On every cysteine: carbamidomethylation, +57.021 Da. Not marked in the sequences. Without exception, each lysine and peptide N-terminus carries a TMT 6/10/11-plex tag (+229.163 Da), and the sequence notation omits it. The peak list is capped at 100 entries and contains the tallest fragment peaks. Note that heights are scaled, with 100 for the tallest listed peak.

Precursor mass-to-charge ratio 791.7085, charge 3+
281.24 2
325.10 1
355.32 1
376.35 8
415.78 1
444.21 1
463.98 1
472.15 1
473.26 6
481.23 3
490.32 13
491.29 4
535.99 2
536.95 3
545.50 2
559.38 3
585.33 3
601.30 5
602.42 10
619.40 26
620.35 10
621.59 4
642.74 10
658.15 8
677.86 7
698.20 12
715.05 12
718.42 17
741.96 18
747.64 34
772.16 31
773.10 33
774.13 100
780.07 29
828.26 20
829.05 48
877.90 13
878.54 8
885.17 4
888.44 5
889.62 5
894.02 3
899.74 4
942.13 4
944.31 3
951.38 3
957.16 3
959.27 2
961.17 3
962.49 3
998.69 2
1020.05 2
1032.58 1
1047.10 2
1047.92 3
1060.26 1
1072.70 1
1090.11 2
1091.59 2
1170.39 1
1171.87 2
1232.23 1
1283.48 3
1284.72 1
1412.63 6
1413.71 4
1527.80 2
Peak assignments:
* 376.35 = y1
* 490.32 = y2
* 619.40 = y3
* 718.42 = y4
* 481.23 = y6²⁺
* 602.42 = y8²⁺
* 559.38 = b3
* 888.44 = b6
* 1283.48 = b9
* 642.74 = b9²⁺
* 1412.63 = b10
* 828.26 = b12²⁺
* 877.90 = b13²⁺
* 473.26 = y2-NH3
* 601.30 = y3-H2O
* 715.05 = b11-H3PO4²⁺
* 698.20 = b10-H2O²⁺ or b10-NH3²⁺
* 491.29 = y2 M+1
* 620.35 = y3 M+1
* 1413.71 = b10 M+1
Sequence: DVDSEIS(+79.97)DLENEVENK (probable, 85%); alternatively DVDS(+79.97)EISDLENEVENK (unlikely, 15%)
Molecular formula: C90[13C]8H160N21[15N]2O42P
Explained intensity: 32%
Bond coverage: 9 of 15
Protein match: Structural maintenance of chromosomes protein 6 (SMC6, Q96SB8)
Residues: 663-678
Precursor neutral mass: 2372.104 Da

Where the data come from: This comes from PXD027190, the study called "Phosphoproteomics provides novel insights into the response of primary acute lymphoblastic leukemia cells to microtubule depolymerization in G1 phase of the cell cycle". This one is from Homo sapiens. Proteolysis was carried out with trypsin. What were the spectra measured on? Orbitrap Fusion Lumos. Expect fragment mass errors of up to 0.5 m/z.